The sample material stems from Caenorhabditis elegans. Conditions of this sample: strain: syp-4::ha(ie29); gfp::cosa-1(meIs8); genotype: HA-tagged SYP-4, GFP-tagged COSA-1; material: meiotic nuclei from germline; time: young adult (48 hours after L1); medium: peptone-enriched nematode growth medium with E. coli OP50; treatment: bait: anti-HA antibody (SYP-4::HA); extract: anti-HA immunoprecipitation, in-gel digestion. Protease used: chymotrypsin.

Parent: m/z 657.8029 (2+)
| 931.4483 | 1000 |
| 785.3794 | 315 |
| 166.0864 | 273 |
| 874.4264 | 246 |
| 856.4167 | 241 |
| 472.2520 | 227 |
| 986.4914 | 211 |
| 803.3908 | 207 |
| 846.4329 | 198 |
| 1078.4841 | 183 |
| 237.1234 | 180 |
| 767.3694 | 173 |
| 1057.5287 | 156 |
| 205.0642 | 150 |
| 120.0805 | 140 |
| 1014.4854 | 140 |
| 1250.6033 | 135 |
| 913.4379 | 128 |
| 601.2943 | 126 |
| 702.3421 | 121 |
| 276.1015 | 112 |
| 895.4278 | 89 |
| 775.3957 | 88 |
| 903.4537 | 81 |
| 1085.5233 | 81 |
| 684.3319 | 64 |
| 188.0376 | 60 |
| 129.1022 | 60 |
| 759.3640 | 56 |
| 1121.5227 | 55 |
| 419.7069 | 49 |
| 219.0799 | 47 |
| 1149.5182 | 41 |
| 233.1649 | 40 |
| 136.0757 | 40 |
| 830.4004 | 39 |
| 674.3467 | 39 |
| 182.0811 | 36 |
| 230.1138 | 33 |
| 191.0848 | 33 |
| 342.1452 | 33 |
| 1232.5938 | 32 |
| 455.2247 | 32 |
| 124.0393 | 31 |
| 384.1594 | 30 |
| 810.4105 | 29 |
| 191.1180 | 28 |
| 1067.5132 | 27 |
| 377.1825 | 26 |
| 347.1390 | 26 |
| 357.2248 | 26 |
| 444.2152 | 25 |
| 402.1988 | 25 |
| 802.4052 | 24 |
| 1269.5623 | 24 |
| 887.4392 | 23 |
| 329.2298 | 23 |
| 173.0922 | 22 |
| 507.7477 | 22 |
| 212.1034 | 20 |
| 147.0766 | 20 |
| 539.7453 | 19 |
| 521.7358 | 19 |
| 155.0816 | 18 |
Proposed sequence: RSIDETTAGM(ox)AF
Probability correct: 99%
Modifications: oxidation on M10 | Theoretical neutral mass: 1313.5922 Da | Mass error: -0.7 ppm | Intensity explained: 76% | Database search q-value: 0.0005 | Protein: Splicing factor U2AF 65 kDa subunit (uaf-1, P90978) | Protein positions: 238-249 | Organism: Caenorhabditis elegans | Order not shown by the fragments: R1-I3
What each peak is: 120.0805 [imm F] | 155.0816 [TA-H2O internal] | 166.0864 [y1] | 173.0922 [TA internal] | 191.0848 [M(ox)A-CO internal] | 205.0642 [GM(ox) internal] | 212.1034 [TAG-H2O internal] | 219.0799 [M(ox)A internal] | 230.1138 [TAG internal] | 237.1234 [y2] | 276.1015 [AGM(ox) internal] | 329.2298 [a3] | 347.1390 [AGM(ox)A internal] | 357.2248 [b3] | 377.1825 [y4-CH4SO] | 384.1594 [y3] | 402.1988 [b7++] | 455.2247 [b4-NH3] | 472.2520 [b4] | 539.7453 [b10++] | 601.2943 [b5] | 674.3467 [a6] | 684.3319 [b6-H2O] | 702.3421 [b6] | 775.3957 [a7] | 785.3794 [b7-H2O] | 803.3908 [b7] | 846.4329 [a8] | 856.4167 [b8-H2O] | 874.4264 [b8] | 903.4537 [a9] | 913.4379 [b9-H2O] | 931.4483 [b9] | 1014.4854 [b10-CH4SO] | 1078.4841 [b10] | 1085.5233 [b11-CH4SO] | 1121.5227 [a11] | 1149.5182 [b11]